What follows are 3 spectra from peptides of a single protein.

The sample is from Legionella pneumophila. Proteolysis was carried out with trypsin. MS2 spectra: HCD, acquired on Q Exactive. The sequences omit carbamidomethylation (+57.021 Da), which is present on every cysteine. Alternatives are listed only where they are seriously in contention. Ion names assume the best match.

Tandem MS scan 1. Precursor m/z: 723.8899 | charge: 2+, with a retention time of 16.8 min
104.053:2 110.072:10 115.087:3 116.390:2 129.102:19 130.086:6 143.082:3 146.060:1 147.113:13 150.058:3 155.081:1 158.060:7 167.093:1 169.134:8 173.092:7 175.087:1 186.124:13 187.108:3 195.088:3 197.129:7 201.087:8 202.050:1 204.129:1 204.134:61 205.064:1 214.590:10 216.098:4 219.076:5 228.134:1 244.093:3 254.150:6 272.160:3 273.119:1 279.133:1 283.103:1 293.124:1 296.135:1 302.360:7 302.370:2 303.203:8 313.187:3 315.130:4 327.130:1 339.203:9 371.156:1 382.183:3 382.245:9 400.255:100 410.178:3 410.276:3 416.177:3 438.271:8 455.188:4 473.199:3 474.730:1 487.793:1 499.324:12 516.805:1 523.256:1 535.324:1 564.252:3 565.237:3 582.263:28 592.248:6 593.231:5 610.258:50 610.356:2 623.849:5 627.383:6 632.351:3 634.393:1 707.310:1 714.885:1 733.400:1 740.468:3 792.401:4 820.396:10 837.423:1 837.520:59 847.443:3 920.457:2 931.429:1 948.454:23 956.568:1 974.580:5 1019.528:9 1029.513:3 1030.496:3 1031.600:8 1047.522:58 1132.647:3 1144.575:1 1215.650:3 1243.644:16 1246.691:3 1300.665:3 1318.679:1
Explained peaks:
mz,ion
147.11,y1+ +K
204.13,y2+ +G
303.20,y3+ +V
400.26,y4+ +P
499.32,y5+ +V
627.38,y6+ +Q
740.47,y7+ +I
837.52,y8+ +P
974.58,y9+ +H
487.79,y9++
1031.60,y10+ +G
1132.65,y11+ +T
1246.69,y12+ +N
623.85,y12++
201.09,b2+ +AE
315.13,b3+ +N
416.18,b4+ +T
473.20,b5+ +G
610.26,b6+ +H
707.31,b7+ +P
820.40,b8+ +I
948.45,b9+ +Q
474.73,b9++
1047.52,b10+ +V
1144.58,b11+ +P
1243.64,b12+ +V
1300.67,b13+ +G
129.10,y1-H2O+
130.09,y1-NH3+
186.12,y2-H2O+
187.11,y2-NH3+
382.25,y4-H2O+
610.36,y6-NH3+
455.19,b5-H2O+
592.25,b6-H2O+
593.23,b6-NH3+
931.43,b9-NH3+
1029.51,b10-H2O+
1030.50,b10-NH3+
173.09,a2+
582.26,a6+
792.40,a8+
920.46,a9+
1019.53,a10+
1215.65,a12+
714.89,precursor-H2O++
167.09,int(GH-CO)
169.13,int(VP-CO)
195.09,int(GH)
197.13,int(VP)
216.10,int(NT)
228.13,int(QV)
244.09,int(EN)
254.15,int(PVG)
273.12,int(NTG)
296.14,int(TGH)
339.20,int(PIQ)
410.18,int(NTGH)
438.27,int(PIQV)
535.32,int(PIQVP)
634.39,int(PIQVPV)
110.07,imm. H
Match: AENTGHPIQVPVGK
Confidence: near certain, 99%
Other candidates: none

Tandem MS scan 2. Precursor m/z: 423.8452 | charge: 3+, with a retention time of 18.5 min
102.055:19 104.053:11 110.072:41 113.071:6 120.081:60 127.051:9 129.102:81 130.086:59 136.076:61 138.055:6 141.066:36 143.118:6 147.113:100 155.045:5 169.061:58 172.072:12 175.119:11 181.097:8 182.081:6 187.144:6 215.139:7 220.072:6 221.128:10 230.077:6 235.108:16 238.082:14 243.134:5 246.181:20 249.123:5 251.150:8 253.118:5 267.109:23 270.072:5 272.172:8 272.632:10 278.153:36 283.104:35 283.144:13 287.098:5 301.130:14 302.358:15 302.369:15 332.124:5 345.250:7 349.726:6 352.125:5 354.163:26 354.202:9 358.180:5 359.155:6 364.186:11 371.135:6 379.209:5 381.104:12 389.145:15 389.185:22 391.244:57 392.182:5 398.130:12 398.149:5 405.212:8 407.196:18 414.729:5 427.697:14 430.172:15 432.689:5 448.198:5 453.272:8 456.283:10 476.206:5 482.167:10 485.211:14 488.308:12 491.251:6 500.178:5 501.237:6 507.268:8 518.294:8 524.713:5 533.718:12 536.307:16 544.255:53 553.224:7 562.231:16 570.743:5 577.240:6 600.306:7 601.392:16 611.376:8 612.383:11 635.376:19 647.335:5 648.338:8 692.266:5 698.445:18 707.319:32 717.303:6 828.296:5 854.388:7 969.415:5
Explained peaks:
mz,ion
147.11,y1+ +K
278.15,y2+ +M
407.20,y3+ +E
544.26,y4+ +H
272.63,y4++
707.32,y5+ +Y
354.16,y5++
854.39,y6+ +F
427.70,y6++
969.42,y7+ +D
485.21,y7++
570.74,y9++ +GN
129.10,y1-H2O+
130.09,y1-NH3+
389.19,y3-H2O+
476.21,y7-H2O++
533.72,y8-NH3++
562.23,y9-NH3++
169.06,b2-H2O+
283.10,b3-H2O+
398.13,b4-H2O+
102.06,a1+
172.07,int(GN)
230.08,int(ND)
267.11,int(HE)
287.10,int(GND)
301.13,int(YH)
398.15,int(HEM)
430.17,int(YHE)
448.20,int(FYH)
577.24,int(FYHE)
104.05,imm. M
110.07,imm. H
120.08,imm. F
136.08,imm. Y
Match: EGNDFYHEMK
Confidence: near certain, 99%
Other candidates: none

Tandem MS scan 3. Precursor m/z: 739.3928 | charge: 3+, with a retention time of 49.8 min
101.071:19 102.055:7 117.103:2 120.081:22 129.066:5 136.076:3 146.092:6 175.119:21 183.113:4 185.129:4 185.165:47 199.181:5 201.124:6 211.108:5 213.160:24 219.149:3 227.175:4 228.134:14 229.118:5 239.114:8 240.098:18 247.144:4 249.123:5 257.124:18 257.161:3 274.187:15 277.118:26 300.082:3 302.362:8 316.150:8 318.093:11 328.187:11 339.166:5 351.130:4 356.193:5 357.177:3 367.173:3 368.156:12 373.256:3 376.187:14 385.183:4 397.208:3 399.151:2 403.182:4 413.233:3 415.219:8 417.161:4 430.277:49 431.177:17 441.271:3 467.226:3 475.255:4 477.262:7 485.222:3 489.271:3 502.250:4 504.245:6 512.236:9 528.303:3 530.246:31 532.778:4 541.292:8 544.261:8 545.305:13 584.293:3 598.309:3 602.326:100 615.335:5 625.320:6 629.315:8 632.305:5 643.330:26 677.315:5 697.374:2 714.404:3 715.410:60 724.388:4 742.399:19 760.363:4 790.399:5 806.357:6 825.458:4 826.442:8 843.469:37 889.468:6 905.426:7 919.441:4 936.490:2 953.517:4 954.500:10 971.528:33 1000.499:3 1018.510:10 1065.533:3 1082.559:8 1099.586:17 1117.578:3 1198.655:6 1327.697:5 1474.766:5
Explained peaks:
mz,ion
175.12,y1+ +R
274.19,y2+ +V
373.26,y3+ +V
430.28,y4+ +G
545.31,y5+ +D
602.33,y6+ +G
715.41,y7+ +L
843.47,y8+ +Q
971.53,y9+ +Q
1099.59,y10+ +Q
1198.66,y11+ +V
1327.70,y12+ +E
1474.77,y13+ +F
213.16,b2+ +LV
328.19,b3+ +D
415.22,b4+ +S
530.25,b5+ +D
643.33,b6+ +L
742.40,b7+ +V
889.47,b8+ +F
1018.51,b9+ +E
1117.58,b10+ +V
257.16,y2-NH3+
825.46,y8-H2O+
826.44,y8-NH3+
413.23,y8-H2O++
953.52,y9-H2O+
954.50,y9-NH3+
477.26,y9-H2O++
1082.56,y10-NH3+
541.29,y10-H2O++
397.21,b4-H2O+
512.24,b5-H2O+
625.32,b6-H2O+
724.39,b7-H2O+
1000.50,b9-H2O+
185.17,a2+
502.25,a5+
615.34,a6+
714.40,a7+
201.12,int(DL-CO)
219.15,int(VF-CO)
228.13,int(VQ)
229.12,int(DL)
247.14,int(VF)
249.12,int(FE-CO)
257.12,int(QQ)
277.12,int(FE)
300.08,int(DSD-H2O)
316.15,int(SDL)
318.09,int(DSD)
339.17,int(EVQ-H2O)
356.19,int(VQQ)
357.18,int(EVQ)
376.19,int(VFE)
385.18,int(QQQ)
417.16,int(VDSD)
431.18,int(DSDL)
475.26,int(DLVF)
489.27,int(LVFE)
504.25,int(FEVQ)
101.07,imm. Q
102.06,imm. E
120.08,imm. F
Match: LVDSDLVFEVQQQLGDGVVR
Confidence: near certain, 99%
Other candidates: none

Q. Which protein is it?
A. ATP synthase subunit beta (atpD, Q5ZRA1).

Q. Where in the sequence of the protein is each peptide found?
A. LVDSDLVFEVQQQLGDGVVR (32-51), AENTGHPIQVPVGK (67-80), EGNDFYHEMK (184-193).

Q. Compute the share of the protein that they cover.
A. 10% coverage, from 44 of 458 residues.